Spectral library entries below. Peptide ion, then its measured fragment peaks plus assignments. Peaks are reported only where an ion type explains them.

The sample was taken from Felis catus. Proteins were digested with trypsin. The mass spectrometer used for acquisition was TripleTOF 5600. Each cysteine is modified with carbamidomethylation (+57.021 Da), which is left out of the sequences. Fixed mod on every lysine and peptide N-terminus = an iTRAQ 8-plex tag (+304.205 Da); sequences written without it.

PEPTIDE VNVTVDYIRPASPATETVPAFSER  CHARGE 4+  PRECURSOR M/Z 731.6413
175.12 58 y1
305.21 36 intact tag
316.16 32 internal-PAF
404.28 85 b1
518.32 100 b2
538.26 37 y4
609.30 49 y5
617.40 26 b3
689.33 31 y6-NH3
700.43 18 b4-H2O
701.40 21 b4-NH3
706.35 20 y6
718.43 21 b4
805.42 21 y7
810.45 32 b12^2
906.48 19 y8
932.53 25 b6
Conf.: 99%